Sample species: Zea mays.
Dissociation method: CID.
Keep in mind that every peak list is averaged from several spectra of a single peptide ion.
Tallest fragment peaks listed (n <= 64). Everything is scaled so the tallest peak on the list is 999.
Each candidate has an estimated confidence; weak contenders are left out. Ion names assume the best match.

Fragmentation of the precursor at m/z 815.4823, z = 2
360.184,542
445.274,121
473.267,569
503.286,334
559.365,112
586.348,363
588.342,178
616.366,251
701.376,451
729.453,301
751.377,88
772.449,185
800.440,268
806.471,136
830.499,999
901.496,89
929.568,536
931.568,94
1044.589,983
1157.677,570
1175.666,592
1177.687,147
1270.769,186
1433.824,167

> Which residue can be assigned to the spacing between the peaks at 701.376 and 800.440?
The two peaks differ by 99.064; this matches valine (V), residue mass 99.068.

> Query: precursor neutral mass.
Applying (m/z − 1.00728) × 2 yields 1628.950 Da.

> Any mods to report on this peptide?
The answer is no.

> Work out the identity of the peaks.
503.29 -> y4 | 616.37 -> y5 | 729.45 -> y6 | 830.50 -> y7 | 929.57 -> y8 | 1044.59 -> y9 | 1157.68 -> y10 | 1270.77 -> y11 | 1433.82 -> y12 | 360.18 -> b3 | 473.27 -> b4 | 586.35 -> b5 | 701.38 -> b6 | 800.44 -> b7 | 901.50 -> b8 | 445.27 -> a4 | 772.45 -> a7 | 806.47 -> parent-H2O²⁺

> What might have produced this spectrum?
PVYLLDVTLLSQLR
Est. probability: 99%

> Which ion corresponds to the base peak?
m/z 830.499 is labelled y7, which refers to the last 7 residues (TLLSQLR), charge 1+.

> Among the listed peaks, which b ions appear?
b3, b4, b5, b6, b7 and b8.